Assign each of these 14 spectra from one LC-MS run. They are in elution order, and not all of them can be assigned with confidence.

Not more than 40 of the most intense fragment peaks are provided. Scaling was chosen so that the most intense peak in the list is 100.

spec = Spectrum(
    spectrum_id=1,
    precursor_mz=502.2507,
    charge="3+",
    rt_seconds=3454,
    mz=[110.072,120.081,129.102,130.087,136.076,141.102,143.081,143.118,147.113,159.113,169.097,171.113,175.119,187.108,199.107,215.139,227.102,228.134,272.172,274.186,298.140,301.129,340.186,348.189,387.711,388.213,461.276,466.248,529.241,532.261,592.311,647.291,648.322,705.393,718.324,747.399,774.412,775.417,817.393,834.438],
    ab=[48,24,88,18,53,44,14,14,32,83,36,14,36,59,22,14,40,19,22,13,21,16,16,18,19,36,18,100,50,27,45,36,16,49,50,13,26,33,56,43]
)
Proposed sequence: HYLDPSTEESVVK with an M+1 precursor
Assignment confidence: favoured
Other possibilities: -
Annotation: [(110.072, "imm(H)"), (129.102, "y1-H2O"), (130.087, "y1-NH3"), (136.076, "imm(Y)"), (147.113, "y1"), (301.129, "b2"), (529.241, "b4")]

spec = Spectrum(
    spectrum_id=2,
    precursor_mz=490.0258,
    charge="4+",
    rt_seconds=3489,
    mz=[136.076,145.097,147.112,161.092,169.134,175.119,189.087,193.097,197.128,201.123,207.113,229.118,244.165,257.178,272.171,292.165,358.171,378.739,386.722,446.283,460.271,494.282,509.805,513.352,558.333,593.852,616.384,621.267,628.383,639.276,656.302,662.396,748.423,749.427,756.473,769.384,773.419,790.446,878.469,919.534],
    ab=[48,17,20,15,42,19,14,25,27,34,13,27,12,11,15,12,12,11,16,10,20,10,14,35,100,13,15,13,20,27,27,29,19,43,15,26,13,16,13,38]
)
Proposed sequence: KYYSNLAPVYKDLRPK with an M+2 precursor
Assignment confidence: secure
Other possibilities: -
Modifications: none
Backbone bonds with an ion: 11 of 15
Species: Nematostella vectensis
Annotation: [(136.076, "imm(Y)"), (147.112, "y1"), (169.134, "int PV-CO"), (197.128, "int PV"), (201.123, "int DL-CO"), (229.118, "int DL"), (244.165, "y2"), (257.178, "y4++"), (292.165, "b2"), (378.739, "y6++"), (460.271, "y7++"), (509.805, "y8++"), (513.352, "y4"), (558.333, "y9++"), (593.852, "y10++"), (628.383, "y5"), (639.276, "b5-NH3"), (656.302, "b5"), (756.473, "y6"), (769.384, "b6"), (919.534, "y7")]

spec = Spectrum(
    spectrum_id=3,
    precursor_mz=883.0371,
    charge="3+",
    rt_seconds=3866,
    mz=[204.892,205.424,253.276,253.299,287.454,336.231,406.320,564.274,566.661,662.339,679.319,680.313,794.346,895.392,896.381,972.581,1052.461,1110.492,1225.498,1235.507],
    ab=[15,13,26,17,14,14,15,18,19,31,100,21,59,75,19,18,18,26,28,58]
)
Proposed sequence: NGAGLHTSSSC(+57.02)YWDNTTDGSC(+57.02)TVR with an M+1 precursor
Assignment confidence: probable
Other possibilities: -
Modifications: carbamidomethylation on C11 and carbamidomethylation on C21
Backbone bonds with an ion: 6 of 23
Species: Nematostella vectensis
Annotation: [(679.319, "y6"), (794.346, "y7"), (895.392, "y8"), (1110.492, "y10"), (1225.498, "y11"), (1235.507, "b12")]

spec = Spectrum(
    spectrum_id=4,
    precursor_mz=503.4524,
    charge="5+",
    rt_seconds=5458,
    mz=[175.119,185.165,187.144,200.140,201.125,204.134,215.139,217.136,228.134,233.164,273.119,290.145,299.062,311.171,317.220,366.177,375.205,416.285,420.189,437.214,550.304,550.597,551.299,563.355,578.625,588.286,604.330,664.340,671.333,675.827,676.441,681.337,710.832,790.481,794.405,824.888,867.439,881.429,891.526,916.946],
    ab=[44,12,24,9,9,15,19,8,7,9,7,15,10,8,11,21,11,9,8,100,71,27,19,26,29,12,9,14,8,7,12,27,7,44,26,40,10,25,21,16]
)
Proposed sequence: DLHANIKEEYHSGPGLAMLFDR
Assignment confidence: uncertain
Other possibilities: -
Annotation: [(175.119, "y1"), (200.140, "int NI-CO"), (201.125, "a2"), (228.134, "int NI"), (273.119, "y2-NH3"), (290.145, "y2"), (366.177, "b3"), (420.189, "y3-NH3"), (437.214, "b4"), (550.304, "y4"), (664.340, "b6"), (675.827, "b11++"), (681.337, "y5"), (710.832, "b12-NH3++"), (824.888, "b15++"), (881.429, "b16++"), (916.946, "b17++")]

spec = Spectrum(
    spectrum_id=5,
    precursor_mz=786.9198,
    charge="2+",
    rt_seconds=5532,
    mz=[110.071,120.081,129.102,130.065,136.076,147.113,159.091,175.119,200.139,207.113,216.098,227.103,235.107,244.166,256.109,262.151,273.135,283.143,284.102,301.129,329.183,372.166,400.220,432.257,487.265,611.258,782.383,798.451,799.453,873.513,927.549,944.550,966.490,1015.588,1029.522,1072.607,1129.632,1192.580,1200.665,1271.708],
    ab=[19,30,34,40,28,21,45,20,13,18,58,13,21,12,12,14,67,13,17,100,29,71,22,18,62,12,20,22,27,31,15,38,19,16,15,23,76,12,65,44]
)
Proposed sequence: NWAAGGAASGALIGISR with an M+1 precursor
Assignment confidence: secure
Other possibilities: -
Modifications: none
Backbone bonds with an ion: 10 of 16
Species: Nematostella vectensis
Annotation: [(159.091, "imm(W)"), (175.119, "y1"), (216.098, "int ASG"), (262.151, "y2"), (273.135, "a2"), (284.102, "b2-NH3"), (301.129, "b2"), (329.183, "int SGAL"), (372.166, "b3"), (432.257, "y4"), (611.258, "b7-NH3"), (873.513, "y9"), (944.550, "y10"), (1015.588, "y11"), (1072.607, "y12"), (1129.632, "y13"), (1200.665, "y14"), (1271.708, "y15")]

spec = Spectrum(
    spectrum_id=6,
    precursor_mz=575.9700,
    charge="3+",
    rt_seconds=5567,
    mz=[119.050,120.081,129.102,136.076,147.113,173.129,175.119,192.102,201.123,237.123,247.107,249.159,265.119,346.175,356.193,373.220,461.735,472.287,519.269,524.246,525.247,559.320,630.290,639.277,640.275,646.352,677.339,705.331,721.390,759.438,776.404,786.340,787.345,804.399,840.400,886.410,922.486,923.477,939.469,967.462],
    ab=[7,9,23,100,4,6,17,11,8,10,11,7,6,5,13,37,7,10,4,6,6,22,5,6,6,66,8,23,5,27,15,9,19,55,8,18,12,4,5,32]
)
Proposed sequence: (+43.01)-IYRDNVYLSSVPTR
Assignment confidence: favoured
Other possibilities: -
Annotation: [(129.102, "a1"), (136.076, "imm(Y)"), (173.129, "int LS-CO"), (175.119, "y1"), (201.123, "int LS"), (356.193, "y3-NH3"), (373.220, "y3"), (472.287, "y4"), (559.320, "y5"), (646.352, "y6"), (677.339, "b11++"), (705.331, "b5"), (759.438, "y7"), (776.404, "a6"), (804.399, "b6"), (939.469, "a7"), (967.462, "b7")]

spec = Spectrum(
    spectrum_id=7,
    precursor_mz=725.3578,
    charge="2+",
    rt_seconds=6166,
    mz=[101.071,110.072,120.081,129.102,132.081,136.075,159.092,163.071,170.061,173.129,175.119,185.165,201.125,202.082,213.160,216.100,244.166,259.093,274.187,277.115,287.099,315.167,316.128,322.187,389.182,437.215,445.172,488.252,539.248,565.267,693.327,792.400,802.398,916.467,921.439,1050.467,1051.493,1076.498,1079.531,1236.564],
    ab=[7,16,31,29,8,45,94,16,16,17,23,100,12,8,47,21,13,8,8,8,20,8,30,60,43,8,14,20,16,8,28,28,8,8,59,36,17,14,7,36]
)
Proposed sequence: LVWEEVQQDFR with an M+1 precursor
Assignment confidence: probable
Other possibilities: -
Modifications: none
Backbone bonds with an ion: 8 of 10
Species: Nematostella vectensis
Annotation: [(101.071, "imm(Q)"), (120.081, "imm(F)"), (159.092, "imm(W)"), (175.119, "y1"), (185.165, "a2"), (213.160, "b2"), (259.093, "int EE"), (316.128, "int WE"), (322.187, "y2"), (437.215, "y3"), (445.172, "int WEE"), (565.267, "y4"), (693.327, "y5"), (792.400, "y6"), (921.439, "y7"), (1236.564, "y9")]

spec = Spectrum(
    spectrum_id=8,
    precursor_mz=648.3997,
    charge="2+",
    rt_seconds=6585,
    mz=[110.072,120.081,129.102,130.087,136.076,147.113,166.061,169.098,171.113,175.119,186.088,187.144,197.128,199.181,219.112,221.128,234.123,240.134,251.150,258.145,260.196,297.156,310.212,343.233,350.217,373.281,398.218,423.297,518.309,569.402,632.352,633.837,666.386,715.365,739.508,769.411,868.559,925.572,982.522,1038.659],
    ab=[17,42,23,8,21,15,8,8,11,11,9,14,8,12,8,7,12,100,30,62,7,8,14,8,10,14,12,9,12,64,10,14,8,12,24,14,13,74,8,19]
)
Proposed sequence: GSIIGEGIPVLLK
Assignment confidence: secure
Other possibilities: -
Modifications: none
Backbone bonds with an ion: 7 of 12
Species: Nematostella vectensis
Annotation: [(129.102, "y1-H2O"), (130.087, "y1-NH3"), (147.113, "y1"), (171.113, "int IG"), (197.128, "int PV"), (240.134, "b3-H2O"), (258.145, "b3"), (260.196, "y2"), (310.212, "int IPV"), (373.281, "y3"), (423.297, "int IPVL"), (569.402, "y5"), (739.508, "y7"), (925.572, "y9"), (1038.659, "y10")]

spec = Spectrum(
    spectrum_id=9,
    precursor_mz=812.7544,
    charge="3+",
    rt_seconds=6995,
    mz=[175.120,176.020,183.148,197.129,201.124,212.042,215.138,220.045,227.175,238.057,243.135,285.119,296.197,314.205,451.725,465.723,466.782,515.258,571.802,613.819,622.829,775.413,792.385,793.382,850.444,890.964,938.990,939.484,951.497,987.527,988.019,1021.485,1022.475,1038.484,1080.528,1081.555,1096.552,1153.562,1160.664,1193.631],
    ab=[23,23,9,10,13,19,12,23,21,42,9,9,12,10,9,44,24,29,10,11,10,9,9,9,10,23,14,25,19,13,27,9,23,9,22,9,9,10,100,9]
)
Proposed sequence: not identified

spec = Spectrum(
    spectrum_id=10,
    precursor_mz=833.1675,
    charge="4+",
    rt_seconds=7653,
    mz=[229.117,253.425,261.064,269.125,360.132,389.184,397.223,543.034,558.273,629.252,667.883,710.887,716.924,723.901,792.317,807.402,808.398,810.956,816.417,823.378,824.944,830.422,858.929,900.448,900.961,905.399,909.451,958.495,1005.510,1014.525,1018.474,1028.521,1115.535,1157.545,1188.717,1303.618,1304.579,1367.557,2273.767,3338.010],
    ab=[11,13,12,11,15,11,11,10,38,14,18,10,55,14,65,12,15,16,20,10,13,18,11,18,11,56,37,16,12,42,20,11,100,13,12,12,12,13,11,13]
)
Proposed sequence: IKLPHGAQGLEDGDLDGTPIWPLIYYC(+57.02)MR with an M+1 precursor
Assignment confidence: probable
Other possibilities: -
Modifications: carbamidomethylation on C27
Backbone bonds with an ion: 10 of 28
Species: Nematostella vectensis
Annotation: [(229.117, "int DL"), (397.223, "int PIW"), (558.273, "y8++"), (629.252, "y4"), (792.317, "y5"), (830.422, "b16++"), (858.929, "b17++"), (900.448, "b18-H2O++"), (905.399, "y6"), (909.451, "b18++"), (1005.510, "b20-H2O++"), (1014.525, "b20++"), (1018.474, "y7"), (1115.535, "y8"), (1157.545, "y19++")]

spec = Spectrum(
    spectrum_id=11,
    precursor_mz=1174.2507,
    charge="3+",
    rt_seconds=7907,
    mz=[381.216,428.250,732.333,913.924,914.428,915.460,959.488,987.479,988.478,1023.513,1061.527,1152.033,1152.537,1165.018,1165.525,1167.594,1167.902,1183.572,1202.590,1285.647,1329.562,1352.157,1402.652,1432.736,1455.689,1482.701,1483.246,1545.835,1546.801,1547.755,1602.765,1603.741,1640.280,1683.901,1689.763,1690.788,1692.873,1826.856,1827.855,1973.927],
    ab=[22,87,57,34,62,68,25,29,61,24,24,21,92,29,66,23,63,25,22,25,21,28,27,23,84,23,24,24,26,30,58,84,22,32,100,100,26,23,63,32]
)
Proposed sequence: KLADQC(+57.02)TGLQGFLIFHSFGGGTGSGFSSLLMER with an M+2 precursor
Assignment confidence: favoured
Other possibilities: KLADQC(+57.02)TGLQGFLIFHSFGGGTGSGFASLLM(+15.99)ER with an M+2 precursor - outside chance
More than one peptide fits the precursor and some of the fragments.
Annotation for the first candidate: [(428.250, "b4"), (913.924, "y18++"), (914.428, "y18++ M+1"), (915.460, "b16++"), (987.479, "b9"), (988.478, "b9 M+1"), (1023.513, "b18-H2O++"), (1167.594, "precursor-H2O+++"), (1167.902, "precursor-NH3+++"), (1183.572, "y11"), (1202.590, "y23++"), (1432.736, "b13"), (1455.689, "y15"), (1545.835, "b14"), (1602.765, "y16"), (1603.741, "y30++"), (1689.763, "y17"), (1692.873, "b15"), (1826.856, "y18"), (1827.855, "y18 M+1"), (1973.927, "y19")]

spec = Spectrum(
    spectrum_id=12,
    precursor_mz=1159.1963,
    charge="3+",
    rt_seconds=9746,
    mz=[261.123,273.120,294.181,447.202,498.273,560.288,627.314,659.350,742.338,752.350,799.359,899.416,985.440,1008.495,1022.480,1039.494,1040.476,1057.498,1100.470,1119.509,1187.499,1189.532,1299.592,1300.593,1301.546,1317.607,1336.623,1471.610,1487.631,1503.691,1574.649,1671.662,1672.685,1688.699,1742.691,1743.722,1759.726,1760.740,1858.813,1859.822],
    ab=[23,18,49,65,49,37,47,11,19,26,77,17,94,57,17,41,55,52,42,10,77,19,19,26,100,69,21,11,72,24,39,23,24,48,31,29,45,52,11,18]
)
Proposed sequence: ILGWGEENGTPYWLVANSWNSDWGDEGFFK with an M+1 precursor
Assignment confidence: secure
Other possibilities: -
Modifications: none
Backbone bonds with an ion: 18 of 29
Species: Nematostella vectensis
Annotation: [(261.123, "int PY"), (273.120, "int NGT"), (294.181, "y2"), (447.202, "int PYW"), (498.273, "y4"), (560.288, "int PYWL"), (627.314, "y5"), (659.350, "int PYWLV"), (742.338, "y6"), (799.359, "y7"), (899.416, "b8"), (985.440, "y8"), (1039.494, "b10-H2O"), (1040.476, "b10-NH3"), (1057.498, "b10"), (1100.470, "y9"), (1187.499, "y10"), (1299.592, "b12-H2O"), (1300.593, "b12-NH3"), (1301.546, "y11"), (1317.607, "b12"), (1487.631, "y12"), (1503.691, "b13"), (1574.649, "y13"), (1671.662, "y14-NH3"), (1688.699, "y14"), (1742.691, "y15-NH3"), (1759.726, "y15"), (1760.740, "y15 M+1"), (1858.813, "y16"), (1859.822, "y16 M+1")]

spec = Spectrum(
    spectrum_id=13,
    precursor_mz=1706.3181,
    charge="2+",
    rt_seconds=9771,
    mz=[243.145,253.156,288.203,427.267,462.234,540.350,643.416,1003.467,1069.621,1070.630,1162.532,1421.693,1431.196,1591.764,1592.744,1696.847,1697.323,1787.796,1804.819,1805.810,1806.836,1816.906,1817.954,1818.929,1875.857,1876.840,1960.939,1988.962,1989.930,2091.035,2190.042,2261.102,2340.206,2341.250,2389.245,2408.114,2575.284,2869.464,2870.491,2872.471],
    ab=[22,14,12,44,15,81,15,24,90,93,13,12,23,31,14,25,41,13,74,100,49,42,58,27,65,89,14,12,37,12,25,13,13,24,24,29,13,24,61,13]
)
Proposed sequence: LDFSSPENLFASLIAPTSN(+0.98)KDFFENYWEK with an M+1 precursor
Assignment confidence: probable
Other possibilities: -
Modifications: deamidation on N19
Backbone bonds with an ion: 10 of 28
Species: Nematostella vectensis
Annotation: [(462.234, "y3"), (1003.467, "b9"), (1162.532, "y8"), (1421.693, "b13"), (1431.196, "y24++"), (1591.764, "y27++"), (1697.323, "precursor-NH3++"), (1787.796, "y14-H2O"), (1805.810, "y14"), (1876.840, "y15"), (1988.962, "b19-NH3"), (1989.930, "y16"), (2190.042, "y18"), (2261.102, "y19"), (2408.114, "y20")]

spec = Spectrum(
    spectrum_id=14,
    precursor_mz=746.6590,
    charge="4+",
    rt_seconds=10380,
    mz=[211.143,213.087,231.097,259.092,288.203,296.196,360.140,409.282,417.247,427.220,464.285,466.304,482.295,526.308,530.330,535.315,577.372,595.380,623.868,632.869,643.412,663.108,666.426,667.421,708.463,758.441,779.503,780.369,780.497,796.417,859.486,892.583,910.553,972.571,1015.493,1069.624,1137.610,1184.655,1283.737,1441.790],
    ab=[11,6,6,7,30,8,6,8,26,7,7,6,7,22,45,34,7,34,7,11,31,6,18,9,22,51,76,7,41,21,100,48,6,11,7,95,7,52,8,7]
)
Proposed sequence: IPVVSVIAIMGTTEESAVDPLTDILELR with an M+2 precursor
Assignment confidence: secure
Other possibilities: -
Modifications: none
Backbone bonds with an ion: 16 of 27
Annotation: [(211.143, "b2"), (213.087, "int DP"), (231.097, "int TE"), (259.092, "int EE"), (288.203, "y2"), (296.196, "int PVV"), (360.140, "int TEE"), (409.282, "b4"), (417.247, "y3"), (427.220, "int DPLT"), (482.295, "int PVVSV"), (526.308, "y9-H2O++"), (530.330, "y4"), (535.315, "y9++"), (577.372, "b6-H2O"), (595.380, "b6"), (643.412, "y5"), (708.463, "b7"), (758.441, "y6"), (779.503, "b8"), (859.486, "y7"), (892.583, "b9"), (972.571, "y8"), (1069.624, "y9"), (1184.655, "y10"), (1441.790, "y13")]

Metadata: Organism of origin: Nematostella vectensis. Proteins were digested with trypsin. MS instrument: Q Exactive | fragmentation: HCD.